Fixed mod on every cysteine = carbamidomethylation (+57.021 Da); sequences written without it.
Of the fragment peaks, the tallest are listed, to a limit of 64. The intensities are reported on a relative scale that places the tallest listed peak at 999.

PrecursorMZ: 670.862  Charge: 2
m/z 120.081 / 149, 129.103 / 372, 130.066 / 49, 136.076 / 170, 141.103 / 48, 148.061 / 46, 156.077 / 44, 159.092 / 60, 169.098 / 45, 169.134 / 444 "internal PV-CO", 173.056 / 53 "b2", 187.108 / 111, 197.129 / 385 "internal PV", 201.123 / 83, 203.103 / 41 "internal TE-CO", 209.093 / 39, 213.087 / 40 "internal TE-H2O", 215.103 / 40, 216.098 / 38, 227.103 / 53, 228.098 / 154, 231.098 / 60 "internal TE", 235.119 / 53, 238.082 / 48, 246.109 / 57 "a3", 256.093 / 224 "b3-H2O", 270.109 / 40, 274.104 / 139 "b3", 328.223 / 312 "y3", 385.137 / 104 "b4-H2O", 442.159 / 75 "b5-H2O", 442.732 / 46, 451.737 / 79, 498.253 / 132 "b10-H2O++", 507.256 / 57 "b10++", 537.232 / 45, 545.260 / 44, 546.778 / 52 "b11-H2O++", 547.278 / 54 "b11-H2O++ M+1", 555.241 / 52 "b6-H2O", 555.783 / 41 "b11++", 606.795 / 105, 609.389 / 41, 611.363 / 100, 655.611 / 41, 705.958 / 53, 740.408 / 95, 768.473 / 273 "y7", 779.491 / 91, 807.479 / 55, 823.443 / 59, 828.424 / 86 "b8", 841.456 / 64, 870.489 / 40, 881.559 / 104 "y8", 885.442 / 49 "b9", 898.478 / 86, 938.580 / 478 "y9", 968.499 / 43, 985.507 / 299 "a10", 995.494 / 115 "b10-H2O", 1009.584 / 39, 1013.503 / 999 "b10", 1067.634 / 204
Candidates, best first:
* DGTEGLVRGQPVL [99%]
PTMs: none | Elemental formula: C57H97N17O20 | Theoretical neutral mass: 1339.7096 Da | Explained intensity: 61% | Precursor neutral mass: 1339.709 Da | Order not shown by the fragments: D1-G2, V7-R8, V12-L13

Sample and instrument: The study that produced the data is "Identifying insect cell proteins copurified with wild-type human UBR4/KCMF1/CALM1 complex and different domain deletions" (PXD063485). The sample material stems from Trichoplusia ni. Experimental condition: strain: High Five cells; material: purified recombinant human UBR4/KCMF1/CALM1 complex with copurified insect proteins; extract: HisTrap affinity and size-exclusion purification. Digestion of the proteins employed Asp-N. Spectra from Orbitrap Exploris 480, fragmentation method HCD.